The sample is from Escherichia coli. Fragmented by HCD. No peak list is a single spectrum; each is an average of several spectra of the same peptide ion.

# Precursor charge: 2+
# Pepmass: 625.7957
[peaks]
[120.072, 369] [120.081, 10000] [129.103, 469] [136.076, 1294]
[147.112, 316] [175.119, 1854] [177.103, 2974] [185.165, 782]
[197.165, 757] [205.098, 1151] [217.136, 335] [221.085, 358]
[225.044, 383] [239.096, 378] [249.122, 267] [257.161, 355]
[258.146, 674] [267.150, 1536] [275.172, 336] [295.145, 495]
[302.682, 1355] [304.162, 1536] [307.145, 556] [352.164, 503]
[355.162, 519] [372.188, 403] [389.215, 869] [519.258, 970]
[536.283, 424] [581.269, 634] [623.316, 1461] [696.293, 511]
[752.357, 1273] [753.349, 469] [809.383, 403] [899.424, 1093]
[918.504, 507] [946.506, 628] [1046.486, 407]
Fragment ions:
147.112 y1
275.172 y2
389.215 y3
536.283 y4
623.316 y5
752.357 y6
899.424 y7
1046.486 y8
205.098 b2
352.164 b3
129.103 y1-H2O
257.161 y2-H2O
258.146 y2-NH3
372.188 y3-NH3
519.258 y4-NH3
177.103 a2
267.150 int FF-CO
295.145 int FF
120.081 immonium F
753.349 y6 isotope
Putative peptide: GFFFESFNQK
Estimated probability: 0.99
Calculated mass: 1249.5768 Da; Share of listed intensity explained: 66%; Order taken from the database: G1-F2